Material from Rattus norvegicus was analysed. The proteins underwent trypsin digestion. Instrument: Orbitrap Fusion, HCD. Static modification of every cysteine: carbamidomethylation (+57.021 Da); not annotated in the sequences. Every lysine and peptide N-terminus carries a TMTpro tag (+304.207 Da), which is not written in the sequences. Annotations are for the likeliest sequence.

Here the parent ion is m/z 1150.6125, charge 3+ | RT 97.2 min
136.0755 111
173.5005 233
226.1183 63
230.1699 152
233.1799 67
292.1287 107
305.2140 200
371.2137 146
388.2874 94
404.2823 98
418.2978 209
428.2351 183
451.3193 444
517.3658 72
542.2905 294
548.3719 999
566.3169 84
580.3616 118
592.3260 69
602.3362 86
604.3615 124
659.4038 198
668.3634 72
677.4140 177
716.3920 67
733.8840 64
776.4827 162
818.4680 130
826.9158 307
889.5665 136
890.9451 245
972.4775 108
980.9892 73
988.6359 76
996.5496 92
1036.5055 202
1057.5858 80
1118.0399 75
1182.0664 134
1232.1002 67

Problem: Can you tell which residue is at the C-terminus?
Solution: Lysine, written K.

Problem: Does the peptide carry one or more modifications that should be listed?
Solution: No, nothing to report.

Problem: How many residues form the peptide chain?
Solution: A total of 23 residues.

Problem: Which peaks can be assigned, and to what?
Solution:
immonium Y: 136.08
internal QY: 292.13
cleaved tag: 305.21
y1+: 451.32
y2+: 548.37
y3-H2O+: 659.40
b8++: 668.36
y3+: 677.41
b9++: 733.88
y4+: 776.48
b4+: 818.47
b11++: 826.92
y5+: 889.57
b12++: 890.95
b13++: 972.48
y6+: 988.64
b14++: 1036.51
b15++: 1118.04
b16++: 1182.07

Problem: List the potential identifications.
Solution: ERLDQLFEMADQYQYQVVLVEPK [firm]

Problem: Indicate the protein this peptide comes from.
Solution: 2',3'-cyclic-nucleotide 3'-phosphodiesterase (Cnp, P13233), residues 128 to 150.